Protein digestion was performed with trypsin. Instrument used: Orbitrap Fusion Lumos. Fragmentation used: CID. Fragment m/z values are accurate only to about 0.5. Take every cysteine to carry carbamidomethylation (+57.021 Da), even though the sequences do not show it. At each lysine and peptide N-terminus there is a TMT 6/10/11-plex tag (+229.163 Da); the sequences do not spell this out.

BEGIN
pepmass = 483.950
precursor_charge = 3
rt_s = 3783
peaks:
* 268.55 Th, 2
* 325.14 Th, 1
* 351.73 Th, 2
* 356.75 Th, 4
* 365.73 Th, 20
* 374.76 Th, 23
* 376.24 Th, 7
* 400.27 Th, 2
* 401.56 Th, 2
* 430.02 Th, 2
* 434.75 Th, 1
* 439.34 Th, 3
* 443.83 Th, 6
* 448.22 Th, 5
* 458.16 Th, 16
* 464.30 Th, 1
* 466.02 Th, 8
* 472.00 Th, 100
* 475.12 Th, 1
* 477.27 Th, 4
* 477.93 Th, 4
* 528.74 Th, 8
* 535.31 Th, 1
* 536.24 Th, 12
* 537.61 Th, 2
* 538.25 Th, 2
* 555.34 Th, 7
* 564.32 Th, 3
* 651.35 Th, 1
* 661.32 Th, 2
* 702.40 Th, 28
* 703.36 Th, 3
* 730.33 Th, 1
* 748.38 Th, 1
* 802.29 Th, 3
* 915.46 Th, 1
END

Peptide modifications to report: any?
The answer is no.

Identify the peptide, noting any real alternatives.
EPVFPSSTK - 99%

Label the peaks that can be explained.
y5-18^2 365.73
y5^2 374.76
y1 376.24
b5^2 400.27
b6^2 443.83
y6^2 448.22
y2 477.27
b8-18^2 528.74
b3 555.34
y3 564.32
y4 651.35
b4 702.40
b4 M+1 703.36
y5 748.38

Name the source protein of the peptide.
DNA excision repair protein ERCC-6-like (ERCC6L, Q2NKX8), residues 733 to 741.

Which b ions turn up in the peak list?
b3, b4, b5 and b6.

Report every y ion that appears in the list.
y1, y2, y3, y4, y5 and y6.